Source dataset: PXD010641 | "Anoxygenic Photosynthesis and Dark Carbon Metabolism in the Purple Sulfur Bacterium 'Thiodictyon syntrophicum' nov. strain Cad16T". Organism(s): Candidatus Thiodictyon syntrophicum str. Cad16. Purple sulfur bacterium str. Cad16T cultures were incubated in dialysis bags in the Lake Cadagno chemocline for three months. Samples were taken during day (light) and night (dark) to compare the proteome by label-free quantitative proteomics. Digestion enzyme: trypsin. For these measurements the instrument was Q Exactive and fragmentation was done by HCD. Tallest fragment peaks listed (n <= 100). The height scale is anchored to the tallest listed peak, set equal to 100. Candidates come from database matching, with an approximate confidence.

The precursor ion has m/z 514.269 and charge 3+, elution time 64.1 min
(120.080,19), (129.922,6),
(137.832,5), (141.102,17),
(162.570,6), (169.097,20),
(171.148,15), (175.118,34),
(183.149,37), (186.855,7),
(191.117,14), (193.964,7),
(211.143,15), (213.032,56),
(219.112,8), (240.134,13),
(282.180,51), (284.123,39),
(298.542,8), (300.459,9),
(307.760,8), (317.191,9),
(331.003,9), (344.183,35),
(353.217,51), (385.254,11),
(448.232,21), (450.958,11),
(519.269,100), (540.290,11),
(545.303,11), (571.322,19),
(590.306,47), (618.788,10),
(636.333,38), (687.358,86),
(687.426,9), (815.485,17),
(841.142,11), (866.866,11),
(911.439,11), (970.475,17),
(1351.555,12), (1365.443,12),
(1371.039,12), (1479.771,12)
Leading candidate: FAPIAAPADPAAMAAR 99%
Elemental formula: C69H109N19O19S
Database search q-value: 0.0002
Species: Candidatus Thiodictyon
Observed mass: 1539.785 Da
Residues whose order the peaks leave open: F1-A2, P3-A6, P7-D9
Ions assigned: 175.118 y1 | 317.191 y3 | 448.232 y4 | 519.269 y5 | 590.306 y6 | 687.358 y7 | 344.183 y7(2+) | 970.475 y10 | 219.112 b2 | 571.322 b6 | 191.117 a2 | 141.102 int. AP-28 | 169.097 int. AP | 183.149 int. PI-28 | 211.143 int. PI | 240.134 int. AAP | 282.180 int. API | 284.123 int. PAD | 353.217 int. APIA | 120.080 F immonium